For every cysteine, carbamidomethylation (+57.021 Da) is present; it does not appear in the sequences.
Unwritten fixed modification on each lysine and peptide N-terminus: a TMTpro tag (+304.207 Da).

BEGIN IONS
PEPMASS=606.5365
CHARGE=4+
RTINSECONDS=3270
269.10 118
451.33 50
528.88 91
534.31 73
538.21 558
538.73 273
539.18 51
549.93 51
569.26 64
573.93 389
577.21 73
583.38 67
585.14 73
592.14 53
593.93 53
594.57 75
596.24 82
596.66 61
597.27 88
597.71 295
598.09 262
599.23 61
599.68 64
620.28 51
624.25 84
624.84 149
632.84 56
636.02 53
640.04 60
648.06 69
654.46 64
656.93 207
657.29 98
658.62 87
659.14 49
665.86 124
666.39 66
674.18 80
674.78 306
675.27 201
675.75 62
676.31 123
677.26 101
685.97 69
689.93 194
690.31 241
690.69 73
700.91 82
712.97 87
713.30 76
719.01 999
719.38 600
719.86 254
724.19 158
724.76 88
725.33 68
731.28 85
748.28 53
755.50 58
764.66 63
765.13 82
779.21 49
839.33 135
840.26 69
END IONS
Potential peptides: {"MHSVGICGSDVHYWEEGR": 0.90}
Modifications: only the fixed ones | Intensity explained: 20% | Bond coverage: 5 of 17 | Measured neutral mass: 2422.117 Da | Order not shown by the fragments: M1-G8, Y13-R18
Marked peaks: 538.21 y8^2, 573.93 b8^2, 596.24 y9^2, 665.86 b10-H2O^2, 674.78 b10^2, 724.76 b11^2, 839.33 y6, 840.26 y6 M+1

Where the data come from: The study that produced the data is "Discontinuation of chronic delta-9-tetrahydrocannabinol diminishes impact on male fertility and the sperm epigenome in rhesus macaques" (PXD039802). Organism(s): Macaca mulatta. The sample: run type: fraction series; material: seminal fluid; mixed conditions: pre-THC, moderate THC, heavy THC and post-discontinuation samples plus pooled reference. The digesting enzyme was trypsin. Measurements were performed with Orbitrap Fusion as the instrument. Fragment masses are of low resolution, good to about 0.5 m/z.